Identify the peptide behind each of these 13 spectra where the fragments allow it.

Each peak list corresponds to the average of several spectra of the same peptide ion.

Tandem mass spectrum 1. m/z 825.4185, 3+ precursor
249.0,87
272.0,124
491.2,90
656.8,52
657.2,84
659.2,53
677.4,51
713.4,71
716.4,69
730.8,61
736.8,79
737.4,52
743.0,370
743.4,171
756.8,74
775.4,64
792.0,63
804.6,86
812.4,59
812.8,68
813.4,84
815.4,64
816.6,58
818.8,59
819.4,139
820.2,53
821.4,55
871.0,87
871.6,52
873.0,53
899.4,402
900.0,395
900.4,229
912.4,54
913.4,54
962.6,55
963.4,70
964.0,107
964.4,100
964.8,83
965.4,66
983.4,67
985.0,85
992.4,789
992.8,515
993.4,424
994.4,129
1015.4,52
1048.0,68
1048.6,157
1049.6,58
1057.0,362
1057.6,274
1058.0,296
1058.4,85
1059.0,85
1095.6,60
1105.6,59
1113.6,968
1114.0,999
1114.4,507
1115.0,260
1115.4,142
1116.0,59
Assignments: 272.0 (y2+ +PR) | 775.4 (y7+) | 912.4 (y8+ +H) | 657.2 (y12++) | 713.4 (y13++ +I) | 756.8 (y14++ +S) | 821.4 (y15++ +E) | 871.0 (y16++ +V) | 899.4 (y17++ +G) | 964.0 (y18++ +E) | 992.4 (y19++ +G) | 1057.0 (y20++ +E) | 1114.0 (y21++ +L) | 743.0 (y21+++) | 249.0 (b2+ +TF) | 491.2 (b4+ +LE) | 677.4 (b6+ +GE) | 659.2 (b6-H2O+) | 815.4 (b8-H2O+) | 985.0 (b19-H2O++) | 819.4 (p-H2O+++)
First choice: TFLEGEGVESISSIIHSSLSEPR (prob. 99%)
Bonds covered: 13 of 22; Residues whose order the peaks leave open: T1-F2, S12-I15, S17-E21, P22-R23

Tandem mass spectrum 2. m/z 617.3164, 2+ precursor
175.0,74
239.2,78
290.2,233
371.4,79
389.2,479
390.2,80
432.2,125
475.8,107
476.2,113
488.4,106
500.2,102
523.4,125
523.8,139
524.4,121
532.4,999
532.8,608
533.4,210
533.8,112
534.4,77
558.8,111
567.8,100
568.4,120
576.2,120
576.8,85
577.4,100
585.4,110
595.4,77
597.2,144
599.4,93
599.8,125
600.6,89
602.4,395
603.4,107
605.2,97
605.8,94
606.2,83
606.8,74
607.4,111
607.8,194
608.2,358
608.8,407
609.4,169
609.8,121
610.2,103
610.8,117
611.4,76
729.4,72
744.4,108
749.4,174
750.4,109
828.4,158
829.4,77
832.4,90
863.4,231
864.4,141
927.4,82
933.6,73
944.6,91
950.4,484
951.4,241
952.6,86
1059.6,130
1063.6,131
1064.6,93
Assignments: 175.0 (y1+ +R) | 290.2 (y2+ +D) | 389.2 (y3+ +V) | 488.4 (y4+ +V) | 602.4 (y5+ +N) | 749.4 (y6+ +M[+15.9949]) | 863.4 (y7+ +N) | 432.2 (y7++) | 950.4 (y8+ +S) | 475.8 (y8++) | 1063.6 (y9+ +L) | 532.4 (y9++) | 567.8 (y10++ +A) | 371.4 (b4+) | 944.6 (b9+) | 1059.6 (b10+ +D) | 933.6 (y8-NH3+) | 729.4 (b7-NH3+) | 828.4 (b8-NH3+) | 608.2 (p-H2O++) | 390.2 (y3+ 13C) | 603.4 (y5+ 13C) | 750.4 (y6+ 13C) | 829.4 (b8-NH3+ 13C) | 864.4 (y7+ 13C) | 951.4 (y8+ 13C) | 1064.6 (y9+ 13C)
First choice: VALSNM[+15.9949]NVVDR (prob. 99%)
Bonds covered: 10 of 10; Residues whose order the peaks leave open: none

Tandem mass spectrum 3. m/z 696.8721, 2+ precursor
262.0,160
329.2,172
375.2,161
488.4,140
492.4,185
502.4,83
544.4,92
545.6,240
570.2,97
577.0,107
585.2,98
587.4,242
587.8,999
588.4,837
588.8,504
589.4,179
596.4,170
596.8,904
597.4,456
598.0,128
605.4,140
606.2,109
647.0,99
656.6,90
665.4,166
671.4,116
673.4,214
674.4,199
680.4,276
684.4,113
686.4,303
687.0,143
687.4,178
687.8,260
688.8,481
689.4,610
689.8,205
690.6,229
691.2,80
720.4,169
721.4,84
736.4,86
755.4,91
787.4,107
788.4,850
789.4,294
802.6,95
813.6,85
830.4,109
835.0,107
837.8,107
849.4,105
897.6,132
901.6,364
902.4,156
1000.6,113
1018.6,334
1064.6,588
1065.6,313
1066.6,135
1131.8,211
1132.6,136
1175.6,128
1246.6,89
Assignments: 262.0 (y2+ +DK) | 375.2 (y3+ +I) | 488.4 (y4+ +L) | 545.6 (y5+ +G) | 673.4 (y6+ +Q) | 788.4 (y7+ +D) | 901.6 (y8+ +I) | 1064.6 (y9+ +Y) | 596.8 (y10++ +Q) | 329.2 (b3+ +TVQ) | 492.4 (b4+ +Y) | 605.4 (b5+ +I) | 720.4 (b6+ +D) | 1018.6 (b9+ +QGL) | 1131.8 (b10+ +I) | 1246.6 (b11+ +D) | 587.4 (b5-H2O+) | 588.4 (b5-NH3+) | 830.4 (b7-H2O+) | 1000.6 (b9-H2O+) | 687.8 (p-H2O++) | 688.8 (p-NH3++) | 721.4 (b6+ 13C) | 789.4 (y7+ 13C) | 902.4 (y8+ 13C) | 1065.6 (y9+ 13C)
First choice: TVQYIDQGLIDK (prob. 99%)
Bonds covered: 10 of 11; Residues whose order the peaks leave open: T1-V2

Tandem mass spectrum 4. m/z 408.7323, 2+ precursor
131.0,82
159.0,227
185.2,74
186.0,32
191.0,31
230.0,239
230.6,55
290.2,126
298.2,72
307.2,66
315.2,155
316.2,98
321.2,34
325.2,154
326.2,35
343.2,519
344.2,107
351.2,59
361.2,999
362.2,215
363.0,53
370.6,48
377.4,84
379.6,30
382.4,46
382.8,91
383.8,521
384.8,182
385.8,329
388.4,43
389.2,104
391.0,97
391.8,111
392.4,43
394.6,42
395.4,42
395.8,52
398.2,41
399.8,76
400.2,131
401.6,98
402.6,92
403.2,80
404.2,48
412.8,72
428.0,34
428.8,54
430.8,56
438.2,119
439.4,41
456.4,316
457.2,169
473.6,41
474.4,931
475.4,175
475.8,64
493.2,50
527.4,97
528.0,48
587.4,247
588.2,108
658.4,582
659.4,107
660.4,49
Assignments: 290.2 (y2+ +DR) | 361.2 (y3+ +A) | 474.4 (y4+ +L) | 587.4 (y5+ +L) | 658.4 (y6+ +A) | 159.0 (b2+ +SA) | 230.0 (b3+ +A) | 343.2 (b4+ +L) | 456.4 (b5+ +L) | 527.4 (b6+ +A) | 325.2 (b4-H2O+) | 438.2 (b5-H2O+) | 131.0 (a2+) | 315.2 (a4+) | 362.2 (y3+ 13C) | 439.4 (b5-H2O+ 13C) | 475.4 (y4+ 13C) | 659.4 (y6+ 13C)
First choice: SAALLADR (prob. 99%)
Bonds covered: 5 of 7; Residues whose order the peaks leave open: S1-A2, D7-R8

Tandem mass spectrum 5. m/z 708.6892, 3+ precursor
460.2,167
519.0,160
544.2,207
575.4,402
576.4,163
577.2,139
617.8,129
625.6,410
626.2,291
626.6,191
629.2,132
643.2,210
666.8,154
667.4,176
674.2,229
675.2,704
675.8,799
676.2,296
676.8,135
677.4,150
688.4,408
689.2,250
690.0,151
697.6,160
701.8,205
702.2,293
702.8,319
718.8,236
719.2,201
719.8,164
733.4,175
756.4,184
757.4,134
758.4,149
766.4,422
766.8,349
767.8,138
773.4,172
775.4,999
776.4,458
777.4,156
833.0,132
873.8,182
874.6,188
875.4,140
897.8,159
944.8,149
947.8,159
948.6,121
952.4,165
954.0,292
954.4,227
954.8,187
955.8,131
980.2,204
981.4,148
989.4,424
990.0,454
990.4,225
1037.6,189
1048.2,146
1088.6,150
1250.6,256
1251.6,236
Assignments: 460.2 (y4+) | 575.4 (y5+ +D) | 688.4 (y6+ +L) | 775.4 (y7+ +S) | 874.6 (y8+ +V) | 1037.6 (y9+ +Y) | 947.8 (y17++) | 773.4 (b7+) | 544.2 (b10++ +NAE) | 1250.6 (b11+ +Y) | 625.6 (b11++) | 675.8 (b12++ +V) | 718.8 (b13++ +S) | 833.0 (b15++ +LD) | 954.0 (b17++ +EL) | 989.4 (b18++ +A) | 758.4 (y7-NH3+) | 756.4 (b7-NH3+) | 766.4 (b14-H2O++) | 702.8 (p-H2O+++) | 576.4 (y5+ 13C) | 776.4 (y7+ 13C) | 1251.6 (b11+ 13C)
First choice: TELANMINAEYVSLDELAK (prob. 90%)
Bonds covered: 10 of 18; Residues whose order the peaks leave open: T1-E2, L3-I7, N8-E10, E16-L17

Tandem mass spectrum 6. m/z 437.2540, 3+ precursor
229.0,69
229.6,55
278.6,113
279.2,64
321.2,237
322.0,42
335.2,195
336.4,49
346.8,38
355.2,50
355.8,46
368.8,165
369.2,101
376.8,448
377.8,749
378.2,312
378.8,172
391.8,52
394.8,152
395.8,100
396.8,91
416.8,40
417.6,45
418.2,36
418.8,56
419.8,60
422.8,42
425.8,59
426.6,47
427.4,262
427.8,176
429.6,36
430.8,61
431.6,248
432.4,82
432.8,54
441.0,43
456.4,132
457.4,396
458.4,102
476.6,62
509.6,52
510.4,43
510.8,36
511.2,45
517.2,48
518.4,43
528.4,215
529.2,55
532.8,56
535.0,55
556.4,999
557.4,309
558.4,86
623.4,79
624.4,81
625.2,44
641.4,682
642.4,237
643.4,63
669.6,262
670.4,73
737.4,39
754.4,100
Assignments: 457.4 (y5+) | 556.4 (y6+ +V) | 278.6 (y6++) | 669.6 (y7+ +I) | 335.2 (y7++) | 535.0 (y11++) | 528.4 (b5+) | 641.4 (b6+ +L) | 321.2 (b6++) | 754.4 (b7+ +I) | 377.8 (b7++) | 427.4 (b8++ +V) | 368.8 (b7-H2O++) | 431.6 (p-H2O+++) | 458.4 (y5+ 13C) | 557.4 (y6+ 13C) | 642.4 (b6+ 13C) | 670.4 (y7+ 13C)
First choice: QIGDNLIVPGGVK (prob. 65%) / QVGENLIVPGGVK (prob. 25%)

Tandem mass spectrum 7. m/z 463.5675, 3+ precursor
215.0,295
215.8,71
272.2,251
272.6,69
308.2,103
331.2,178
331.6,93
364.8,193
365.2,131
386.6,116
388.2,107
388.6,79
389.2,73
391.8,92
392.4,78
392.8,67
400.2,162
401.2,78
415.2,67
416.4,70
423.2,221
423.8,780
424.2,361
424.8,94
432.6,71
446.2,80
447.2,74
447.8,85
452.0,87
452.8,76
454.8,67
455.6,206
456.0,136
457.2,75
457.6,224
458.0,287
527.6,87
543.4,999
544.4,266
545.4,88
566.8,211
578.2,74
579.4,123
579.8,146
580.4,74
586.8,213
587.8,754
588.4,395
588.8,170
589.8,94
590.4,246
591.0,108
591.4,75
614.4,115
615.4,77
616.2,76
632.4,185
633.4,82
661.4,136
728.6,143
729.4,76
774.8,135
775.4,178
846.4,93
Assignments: 446.2 (y4+) | 543.4 (y5+ +P) | 272.2 (y5++) | 614.4 (y6+ +A) | 728.6 (y7+ +N) | 364.8 (y7++) | 400.2 (y8++ +A) | 587.8 (y11++ +PFM) | 590.4 (b5+) | 661.4 (b6+ +A) | 331.2 (b6++) | 775.4 (b7+ +N) | 388.2 (b7++) | 846.4 (b8+ +A) | 423.8 (b8++) | 544.4 (y5+ 13C) | 729.4 (y7+ 13C)
First choice: VDPFMANAPAEVK (prob. 99%)
Bonds covered: 6 of 12; Residues whose order the peaks leave open: V1-D2, P3-M5, A10-K13

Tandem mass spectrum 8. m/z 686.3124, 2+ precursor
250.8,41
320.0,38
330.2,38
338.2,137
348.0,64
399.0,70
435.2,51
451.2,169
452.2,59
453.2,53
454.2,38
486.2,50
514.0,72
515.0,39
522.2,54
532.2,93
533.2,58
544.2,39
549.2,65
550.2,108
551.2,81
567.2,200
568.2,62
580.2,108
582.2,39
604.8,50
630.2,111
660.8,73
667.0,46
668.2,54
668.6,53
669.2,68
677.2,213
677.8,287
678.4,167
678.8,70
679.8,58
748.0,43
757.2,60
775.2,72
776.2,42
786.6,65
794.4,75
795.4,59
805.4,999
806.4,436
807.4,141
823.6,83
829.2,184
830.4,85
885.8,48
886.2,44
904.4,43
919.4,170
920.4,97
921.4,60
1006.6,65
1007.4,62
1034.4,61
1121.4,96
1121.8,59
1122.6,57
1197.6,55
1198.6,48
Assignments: 338.2 (y2+ +YR) | 451.2 (y3+ +L) | 580.2 (y4+ +E) | 805.4 (y6+ +PQ) | 919.4 (y7+ +N) | 1121.4 (y9+ +DS) | 604.8 (y10++ +S) | 567.2 (b5+) | 1034.4 (b9+) | 1197.6 (b10+ +Y) | 348.0 (b3-H2O+) | 435.2 (b4-H2O+) | 549.2 (b5-H2O+) | 550.2 (b5-NH3+) | 775.2 (b7-NH3+) | 904.4 (b8-NH3+) | 677.2 (p-H2O++) | 452.2 (y3+ 13C) | 568.2 (b5+ 13C) | 776.2 (b7-NH3+ 13C) | 806.4 (y6+ 13C) | 920.4 (y7+ 13C) | 1198.6 (b10+ 13C)
First choice: YSDSNPQELYR (prob. 99%)
Bonds covered: 8 of 10; Residues whose order the peaks leave open: D3-S4, P6-Q7

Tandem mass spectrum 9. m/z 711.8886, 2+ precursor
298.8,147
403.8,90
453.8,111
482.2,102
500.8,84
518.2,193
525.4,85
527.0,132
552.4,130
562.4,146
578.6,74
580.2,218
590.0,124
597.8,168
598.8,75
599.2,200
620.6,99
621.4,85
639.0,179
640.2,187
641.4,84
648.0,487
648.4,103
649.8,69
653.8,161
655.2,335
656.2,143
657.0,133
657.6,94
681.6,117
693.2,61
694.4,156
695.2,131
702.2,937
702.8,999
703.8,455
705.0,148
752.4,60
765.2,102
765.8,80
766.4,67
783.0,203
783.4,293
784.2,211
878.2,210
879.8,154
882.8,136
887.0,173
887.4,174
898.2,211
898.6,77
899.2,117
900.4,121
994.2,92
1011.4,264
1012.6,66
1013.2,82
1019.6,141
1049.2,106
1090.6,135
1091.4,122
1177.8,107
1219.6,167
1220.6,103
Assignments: 518.2 (y5+) | 655.2 (y6+ +H) | 783.4 (y7+ +K) | 898.2 (y8+ +D) | 1011.4 (y9+ +L) | 525.4 (b5+) | 640.2 (b6+ +D) | 1019.6 (b9+ +KHN) | 1090.6 (b10+ +A) | 1219.6 (b11+ +E) | 887.4 (b8-H2O+) | 702.8 (p-H2O++) | 656.2 (y6+ 13C) | 1012.6 (y9+ 13C) | 1220.6 (b11+ 13C)
First choice: VQALLDKHNAEGK (prob. 99%)
Bonds covered: 8 of 12; Residues whose order the peaks leave open: V1-L4, G12-K13

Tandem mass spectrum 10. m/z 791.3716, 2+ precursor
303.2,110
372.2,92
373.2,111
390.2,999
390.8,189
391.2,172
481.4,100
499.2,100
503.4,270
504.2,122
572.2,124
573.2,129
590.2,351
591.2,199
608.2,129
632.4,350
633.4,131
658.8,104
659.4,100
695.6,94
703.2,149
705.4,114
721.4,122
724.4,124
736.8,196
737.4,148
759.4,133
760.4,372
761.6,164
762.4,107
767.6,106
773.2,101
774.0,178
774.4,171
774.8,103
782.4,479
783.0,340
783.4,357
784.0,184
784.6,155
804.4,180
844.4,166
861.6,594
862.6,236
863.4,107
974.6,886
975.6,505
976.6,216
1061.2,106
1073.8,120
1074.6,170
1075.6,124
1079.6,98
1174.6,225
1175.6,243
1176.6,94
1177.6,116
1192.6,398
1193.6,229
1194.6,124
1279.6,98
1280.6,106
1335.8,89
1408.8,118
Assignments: 303.2 (y2+ +QR) | 390.2 (y3+ +S) | 503.4 (y4+ +L) | 632.4 (y5+ +E) | 760.4 (y6+ +Q) | 861.6 (y7+ +T) | 974.6 (y8+ +L) | 1073.8 (y9+ +V) | 608.2 (b5+) | 721.4 (b6+ +L) | 1079.6 (b9+ +TQE) | 1192.6 (b10+ +L) | 1279.6 (b11+ +S) | 373.2 (y3-NH3+) | 844.4 (y7-NH3+) | 590.2 (b5-H2O+) | 703.2 (b6-H2O+) | 804.4 (b7-H2O+) | 1175.6 (b10-NH3+) | 1174.6 (y10+ or b10-H2O+) | 782.4 (p-H2O++) | 504.2 (y4+ 13C) | 633.4 (y5+ 13C) | 761.6 (y6+ 13C) | 862.6 (y7+ 13C) | 975.6 (y8+ 13C) | 1176.6 (b10-NH3+ 13C) | 1193.6 (b10+ 13C)
First choice: SC[+57.0215]C[+57.0215]TVLTQELSQR (prob. 99%)
Bonds covered: 8 of 12; Residues whose order the peaks leave open: S1-T4, Q12-R13

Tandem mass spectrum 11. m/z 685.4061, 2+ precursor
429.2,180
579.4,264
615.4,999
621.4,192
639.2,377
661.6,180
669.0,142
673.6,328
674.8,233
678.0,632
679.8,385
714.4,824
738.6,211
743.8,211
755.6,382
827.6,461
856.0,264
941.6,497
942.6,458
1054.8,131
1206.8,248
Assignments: 615.4 (y5+) | 714.4 (y6+ +V) | 827.6 (y7+ +L) | 941.6 (y8+ +N) | 1054.8 (y9+ +L) | 429.2 (b4+) | 755.6 (b7+ +NLV) | 738.6 (b7-NH3+) | 1206.8 (b11-NH3+)
First choice: VSELNLVNQLLK (prob. 90%)
Bonds covered: 5 of 11; Residues whose order the peaks leave open: V1-E3, N8-K12

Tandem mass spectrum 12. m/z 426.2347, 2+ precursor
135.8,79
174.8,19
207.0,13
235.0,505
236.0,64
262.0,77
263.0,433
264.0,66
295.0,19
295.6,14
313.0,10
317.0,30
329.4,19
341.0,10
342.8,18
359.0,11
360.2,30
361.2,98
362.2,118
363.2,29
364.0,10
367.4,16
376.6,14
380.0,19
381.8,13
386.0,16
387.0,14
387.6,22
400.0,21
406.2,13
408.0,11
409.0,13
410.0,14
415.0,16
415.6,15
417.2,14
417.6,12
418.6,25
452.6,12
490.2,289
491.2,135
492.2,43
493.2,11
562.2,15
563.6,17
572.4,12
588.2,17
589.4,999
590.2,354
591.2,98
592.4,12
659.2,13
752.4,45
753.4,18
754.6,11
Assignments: 262.0 (y2+ +SR) | 361.2 (y3+ +V) | 490.2 (y4+ +E) | 589.4 (y5+ +V) | 752.4 (y6+ +Y) | 263.0 (b2+ +VY) | 362.2 (b3+ +V) | 235.0 (a2+) | 363.2 (b3+ 13C) | 753.4 (y6+ 13C)
First choice: VYVEVSR (prob. 99%)
Bonds covered: 5 of 6; Residues whose order the peaks leave open: S6-R7

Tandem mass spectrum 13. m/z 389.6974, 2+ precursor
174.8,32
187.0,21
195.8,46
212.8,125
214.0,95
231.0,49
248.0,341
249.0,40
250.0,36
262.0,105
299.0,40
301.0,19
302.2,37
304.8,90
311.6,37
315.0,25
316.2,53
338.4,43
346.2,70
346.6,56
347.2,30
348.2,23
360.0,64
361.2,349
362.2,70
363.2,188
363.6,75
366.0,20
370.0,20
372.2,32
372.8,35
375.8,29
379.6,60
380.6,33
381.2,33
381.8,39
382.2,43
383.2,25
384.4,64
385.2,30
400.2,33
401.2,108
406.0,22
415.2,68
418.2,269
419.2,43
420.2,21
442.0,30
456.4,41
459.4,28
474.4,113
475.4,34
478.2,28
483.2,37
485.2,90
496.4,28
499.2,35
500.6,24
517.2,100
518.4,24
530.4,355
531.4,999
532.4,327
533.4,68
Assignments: 262.0 (y2+ +SR) | 361.2 (y3+ +V) | 474.4 (y4+ +L) | 531.4 (y5+ +G) | 248.0 (b2+ +SC[+57.0215]) | 418.2 (b4+ +GL) | 517.2 (b5+ +V) | 499.2 (b5-H2O+) | 362.2 (y3+ 13C) | 419.2 (b4+ 13C) | 475.4 (y4+ 13C) | 532.4 (y5+ 13C)
First choice: SC[+57.0215]GLVSR (prob. 99%)
Bonds covered: 4 of 6; Residues whose order the peaks leave open: S1-C2, S6-R7

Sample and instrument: Organism of origin: Danio rerio. Which fragmentation method? CID. Fragment m/z values are accurate only to about 0.5.